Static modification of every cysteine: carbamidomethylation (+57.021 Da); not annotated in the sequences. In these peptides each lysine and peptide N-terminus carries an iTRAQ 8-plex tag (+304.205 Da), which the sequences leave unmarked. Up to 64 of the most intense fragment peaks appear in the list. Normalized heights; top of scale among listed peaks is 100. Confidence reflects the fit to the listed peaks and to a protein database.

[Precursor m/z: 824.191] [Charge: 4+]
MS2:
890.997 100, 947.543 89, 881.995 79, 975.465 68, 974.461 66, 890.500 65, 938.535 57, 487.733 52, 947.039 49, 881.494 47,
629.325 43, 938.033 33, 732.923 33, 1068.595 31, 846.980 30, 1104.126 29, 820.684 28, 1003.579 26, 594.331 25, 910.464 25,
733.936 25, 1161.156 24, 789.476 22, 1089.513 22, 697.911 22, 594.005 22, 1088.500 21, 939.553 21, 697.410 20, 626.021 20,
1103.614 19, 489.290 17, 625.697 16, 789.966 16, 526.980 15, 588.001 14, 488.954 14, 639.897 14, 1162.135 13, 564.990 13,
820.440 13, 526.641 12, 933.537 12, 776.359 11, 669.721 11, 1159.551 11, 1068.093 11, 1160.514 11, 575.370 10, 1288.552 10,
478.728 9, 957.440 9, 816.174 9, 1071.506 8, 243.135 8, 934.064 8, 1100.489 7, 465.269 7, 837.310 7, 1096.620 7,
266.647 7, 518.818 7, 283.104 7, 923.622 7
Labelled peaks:
| m/z | ion |
|---|---|
| 629.325 | y5 |
| 776.359 | y6 +M(+15.99) |
| 974.461 | y8 +PT |
| 487.733 | y8(2+) |
| 1088.500 | y9 +N |
| 1159.551 | y10 +A |
| 575.370 | b5(2+) |
| 639.897 | b6(2+) +E |
| 697.410 | b7(2+) +D |
| 732.923 | b8(2+) +A |
| 789.476 | b9(2+) +I |
| 846.980 | b10(2+) +D |
| 890.500 | b11(2+) +S |
| 947.039 | b12(2+) +L |
| 1003.579 | b13(2+) +L |
| 1068.093 | b14(2+) +E |
| 1103.614 | b15(2+) +A |
| 910.464 | y8-64 |
| 957.440 | y8-17 |
| 478.728 | y8-18(2+) |
| 881.494 | b11-18(2+) |
| 881.995 | b11-17(2+) |
| 938.033 | b12-18(2+) |
| 938.535 | b12-17(2+) |
| 243.135 | int LE |
| 697.911 | b7(2+) M+1 |
| 890.997 | b11(2+) M+1 |
| 947.543 | b12(2+) M+1 |
| 975.465 | y8 M+1 |
| 1089.513 | y9 M+1 |
Sequence: ADKLLEDAIDSLLEANPTM(+15.99)PVEER (0.99)
Modified residues: oxidation on M19 | Chemical formula: C128[13C]14H237N35[15N]2O49S | Explained intensity: 69% | From protein: glycine--tRNA ligase (PTTT1_LOCUS54083, A0A8J9SY75) | Neutral mass: 3292.735 Da | Order taken from the database: A1-L5, P17-T18, P20-R24

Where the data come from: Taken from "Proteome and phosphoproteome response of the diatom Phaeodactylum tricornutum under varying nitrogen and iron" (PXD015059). Sample species: Phaeodactylum tricornutum. Conditions of this sample: material: cells. Protease used: trypsin. MS used: LTQ Orbitrap Velos.